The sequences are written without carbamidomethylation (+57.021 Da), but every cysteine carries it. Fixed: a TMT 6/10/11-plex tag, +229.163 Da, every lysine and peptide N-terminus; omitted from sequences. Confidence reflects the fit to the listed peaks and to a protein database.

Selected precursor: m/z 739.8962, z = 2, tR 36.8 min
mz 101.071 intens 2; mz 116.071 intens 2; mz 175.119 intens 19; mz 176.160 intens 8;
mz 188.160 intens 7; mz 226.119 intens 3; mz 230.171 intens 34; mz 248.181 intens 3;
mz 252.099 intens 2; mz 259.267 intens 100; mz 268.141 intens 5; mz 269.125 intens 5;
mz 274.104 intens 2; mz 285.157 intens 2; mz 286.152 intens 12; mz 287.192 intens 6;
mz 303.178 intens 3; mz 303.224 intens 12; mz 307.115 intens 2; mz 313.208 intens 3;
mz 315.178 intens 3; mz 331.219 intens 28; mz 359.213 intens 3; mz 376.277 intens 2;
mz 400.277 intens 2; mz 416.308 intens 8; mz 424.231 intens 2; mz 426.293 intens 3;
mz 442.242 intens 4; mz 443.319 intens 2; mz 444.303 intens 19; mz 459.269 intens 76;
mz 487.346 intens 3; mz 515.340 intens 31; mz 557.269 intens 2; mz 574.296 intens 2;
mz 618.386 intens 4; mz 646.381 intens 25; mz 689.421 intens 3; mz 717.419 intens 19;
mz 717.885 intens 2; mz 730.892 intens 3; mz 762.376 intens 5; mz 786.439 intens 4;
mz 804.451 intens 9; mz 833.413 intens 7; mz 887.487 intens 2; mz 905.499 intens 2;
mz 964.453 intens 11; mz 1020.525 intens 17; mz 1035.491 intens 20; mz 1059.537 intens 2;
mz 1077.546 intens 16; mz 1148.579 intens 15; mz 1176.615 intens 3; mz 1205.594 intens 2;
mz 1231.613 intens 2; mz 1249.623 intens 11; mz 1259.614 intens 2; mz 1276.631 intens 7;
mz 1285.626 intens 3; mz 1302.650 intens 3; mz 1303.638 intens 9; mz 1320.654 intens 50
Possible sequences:
  TIAMASTDGVQR - 99%
PTMs: only the fixed ones | Chemical formula: C58[13C]4H108N17[15N]O21S | Precursor error: +1.1 ppm | Intensity explained: 63% | Bonds covered: 11 of 11 | From protein: ATP synthase subunit beta (atpD, P37809) | Position in protein: 61-72 | Residues the ladder does not order: none
Marked peaks: 101.07 -> Q immonium, 175.12 -> y(1), 230.17 -> intact tag, 274.10 -> internal TDG, 285.16 -> internal GVQ, 286.15 -> y(2)-NH3, 303.18 -> y(2), 303.22 -> a(1), 331.22 -> b(1), 416.31 -> a(2), 426.29 -> b(2)-H2O, 442.24 -> y(4)-NH3, 444.30 -> b(2), 459.27 -> y(4), 487.35 -> a(3), 515.34 -> b(3), 557.27 -> y(5)-NH3, 574.30 -> y(5), 618.39 -> a(4), 646.38 -> b(4), 689.42 -> a(5), 717.42 -> b(5), 730.89 -> prec-H2O++, 762.38 -> y(7), 786.44 -> b(6)-H2O, 804.45 -> b(6), 833.41 -> y(8), 887.49 -> b(7)-H2O, 905.50 -> b(7), 964.45 -> y(9), 1020.53 -> b(8), 1035.49 -> y(10), 1059.54 -> b(9)-H2O, 1077.55 -> b(9), 1148.58 -> y(11), 1176.62 -> b(10)

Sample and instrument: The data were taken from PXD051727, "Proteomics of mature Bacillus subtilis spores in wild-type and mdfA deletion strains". Sample: Bacillus subtilis PY79. Experimental condition: strain: PY79; material: mature spores; extract: high pH reversed-phase peptide fraction; fraction: 4. The digesting enzyme was trypsin. Acquired on Orbitrap Fusion.